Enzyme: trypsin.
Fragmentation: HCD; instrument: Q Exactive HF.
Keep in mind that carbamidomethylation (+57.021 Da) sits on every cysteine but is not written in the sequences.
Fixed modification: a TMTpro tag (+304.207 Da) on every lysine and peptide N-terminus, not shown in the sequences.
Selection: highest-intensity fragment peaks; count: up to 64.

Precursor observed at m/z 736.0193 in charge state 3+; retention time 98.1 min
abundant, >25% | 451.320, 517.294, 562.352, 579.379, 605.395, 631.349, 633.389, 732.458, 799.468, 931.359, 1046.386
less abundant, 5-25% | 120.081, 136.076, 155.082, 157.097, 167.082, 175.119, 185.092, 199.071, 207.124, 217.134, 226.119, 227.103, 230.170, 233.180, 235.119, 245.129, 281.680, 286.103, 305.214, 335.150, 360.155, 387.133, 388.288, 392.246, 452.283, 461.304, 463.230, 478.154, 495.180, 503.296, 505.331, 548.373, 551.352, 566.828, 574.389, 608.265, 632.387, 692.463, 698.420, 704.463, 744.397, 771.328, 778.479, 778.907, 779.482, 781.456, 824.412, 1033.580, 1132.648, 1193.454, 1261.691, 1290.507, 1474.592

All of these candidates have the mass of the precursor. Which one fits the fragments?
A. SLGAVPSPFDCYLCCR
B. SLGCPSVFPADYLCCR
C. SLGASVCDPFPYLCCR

Answer: A

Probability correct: 0.99
Ion assignments:
175.119: y1
335.150: y2
495.180: y3
608.265: y4
771.328: y5
931.359: y6
1046.386: y7
1193.454: y8
1290.507: y9
1474.592: y11
392.246: b1
505.331: b2
562.352: b3
633.389: b4
732.458: b5
478.154: y3-NH3
605.395: a4
704.463: a5
360.155: int(PFD)
120.081: imm(F)
136.076: imm(Y)
305.214: tag ion